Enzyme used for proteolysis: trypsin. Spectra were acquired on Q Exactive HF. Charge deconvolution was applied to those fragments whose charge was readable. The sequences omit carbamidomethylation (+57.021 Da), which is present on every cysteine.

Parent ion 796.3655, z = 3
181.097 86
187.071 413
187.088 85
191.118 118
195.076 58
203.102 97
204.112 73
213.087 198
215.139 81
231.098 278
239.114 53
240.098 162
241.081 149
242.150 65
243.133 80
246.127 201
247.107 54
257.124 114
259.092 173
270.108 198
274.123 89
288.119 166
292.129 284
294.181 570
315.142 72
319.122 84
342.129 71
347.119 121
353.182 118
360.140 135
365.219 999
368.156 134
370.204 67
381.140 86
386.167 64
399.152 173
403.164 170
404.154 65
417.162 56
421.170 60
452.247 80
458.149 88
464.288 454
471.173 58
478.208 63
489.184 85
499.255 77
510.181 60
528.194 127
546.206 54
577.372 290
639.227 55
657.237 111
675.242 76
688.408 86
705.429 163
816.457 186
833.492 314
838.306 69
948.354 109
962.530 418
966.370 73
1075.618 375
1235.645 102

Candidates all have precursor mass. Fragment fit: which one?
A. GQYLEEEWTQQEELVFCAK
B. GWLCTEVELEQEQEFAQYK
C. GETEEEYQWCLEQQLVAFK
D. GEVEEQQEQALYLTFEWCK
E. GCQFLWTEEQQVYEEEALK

GETEEEYQWCLEQQLVAFK, choice C.

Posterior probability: 0.99
Identified fragments: 187.071 (b2), 203.102 (int ET-CO), 213.087 (int ET-H2O), 215.139 (int LE-CO), 231.098 (int ET), 241.081 (int EE-H2O), 242.150 (int QL), 243.133 (int LE), 246.127 (int CL-CO), 257.124 (int QQ), 259.092 (int EE), 270.108 (b3-H2O), 274.123 (int CL), 288.119 (b3), 292.129 (int YQ), 294.181 (y2), 319.122 (int WC-CO), 342.129 (int ETE-H2O), 347.119 (int WC), 360.140 (int ETE), 365.219 (y3), 368.156 (int EQQ-H2O), 386.167 (int EQQ), 399.152 (b4-H2O), 403.164 (int CLE), 417.162 (b4), 421.170 (int EYQ), 464.288 (y4), 478.208 (int YQW), 489.184 (int ETEE), 499.255 (int LEQQ), 528.194 (b5-H2O), 546.206 (b5), 577.372 (y5), 657.237 (b6-H2O), 675.242 (b6), 688.408 (y6-NH3), 705.429 (y6), 816.457 (y7-NH3), 833.492 (y7), 838.306 (b7), 948.354 (b8-H2O), 962.530 (y8), 966.370 (b8), 1075.618 (y9), 1235.645 (y10)